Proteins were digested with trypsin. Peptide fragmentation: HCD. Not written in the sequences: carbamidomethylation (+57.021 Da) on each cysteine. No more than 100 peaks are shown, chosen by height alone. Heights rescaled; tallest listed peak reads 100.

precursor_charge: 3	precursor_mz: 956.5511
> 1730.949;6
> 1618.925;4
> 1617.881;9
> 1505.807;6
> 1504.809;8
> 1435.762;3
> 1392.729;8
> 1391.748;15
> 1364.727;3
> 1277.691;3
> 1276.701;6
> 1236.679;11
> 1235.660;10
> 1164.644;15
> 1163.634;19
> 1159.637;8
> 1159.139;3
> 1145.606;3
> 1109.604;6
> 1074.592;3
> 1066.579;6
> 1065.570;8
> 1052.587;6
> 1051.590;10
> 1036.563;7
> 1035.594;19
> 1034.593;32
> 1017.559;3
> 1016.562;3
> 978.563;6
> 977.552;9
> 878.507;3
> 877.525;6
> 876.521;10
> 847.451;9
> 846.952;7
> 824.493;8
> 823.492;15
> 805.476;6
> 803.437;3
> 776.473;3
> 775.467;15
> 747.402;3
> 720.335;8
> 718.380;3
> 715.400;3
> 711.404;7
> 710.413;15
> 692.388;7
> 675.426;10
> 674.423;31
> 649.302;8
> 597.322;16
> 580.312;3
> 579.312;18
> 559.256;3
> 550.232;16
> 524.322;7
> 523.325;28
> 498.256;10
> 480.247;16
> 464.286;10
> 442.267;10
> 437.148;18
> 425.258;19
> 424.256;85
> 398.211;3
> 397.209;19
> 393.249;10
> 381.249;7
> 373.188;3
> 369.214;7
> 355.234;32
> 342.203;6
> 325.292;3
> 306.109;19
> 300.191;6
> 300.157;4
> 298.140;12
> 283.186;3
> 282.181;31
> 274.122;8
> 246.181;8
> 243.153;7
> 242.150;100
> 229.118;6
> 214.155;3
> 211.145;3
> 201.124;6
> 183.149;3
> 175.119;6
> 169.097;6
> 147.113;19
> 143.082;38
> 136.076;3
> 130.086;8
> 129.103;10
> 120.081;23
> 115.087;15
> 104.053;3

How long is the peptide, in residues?
The peptide has 27 residues.

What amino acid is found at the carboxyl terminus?
K, that is, lysine.

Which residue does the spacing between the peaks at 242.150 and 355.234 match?
The separation is 113.084, consistent with leucine or isoleucine (L/I) at residue mass 113.084.

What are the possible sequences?
- [+43.0058]-VVLSVPAEVTVILLDIEGTTTPIAFVK - very strong

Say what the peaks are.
{"115.087": "a1+", "120.081": "Imm-F", "129.103": "y1-H2O+", "130.086": "y1-NH3+", "143.082": "b1+", "147.113": "y1+", "169.097": "internal-PA", "183.149": "internal-PI-CO", "201.124": "internal-LS", "211.145": "internal-PI", "214.155": "a2+", "229.118": "internal-EV", "242.150": "b2+", "243.153": "b2+ 13C", "246.181": "y2+", "282.181": "internal-PIA", "283.186": "internal-PIA 13C", "298.140": "internal-PAE", "300.157": "internal-AEV", "300.191": "internal-VLS", "342.203": "internal-LLD", "355.234": "b3+", "393.249": "y3+", "397.209": "internal-VPAE", "398.211": "internal-VPAE 13C", "424.256": "b4-H2O+", "425.258": "b4-H2O+ 13C", "442.267": "b4+", "464.286": "y4+", "498.256": "internal-PAEVT", "523.325": "b5-H2O+", "597.322": "internal-PAEVTV", "674.423": "y6+", "675.426": "y6+ 13C", "775.467": "y7+", "776.473": "y7+ 13C", "876.521": "y8+", "877.525": "y8+ 13C", "977.552": "y9+", "978.563": "y9+ 13C", "1016.562": "y10-H2O+", "1017.559": "y10-NH3+", "1034.593": "y10+", "1035.594": "y10+ 13C", "1145.606": "y11-H2O+", "1163.634": "y11+", "1164.644": "y11+ 13C", "1276.701": "y12+", "1391.748": "y13+", "1504.809": "y14+", "1505.807": "y14+ 13C"}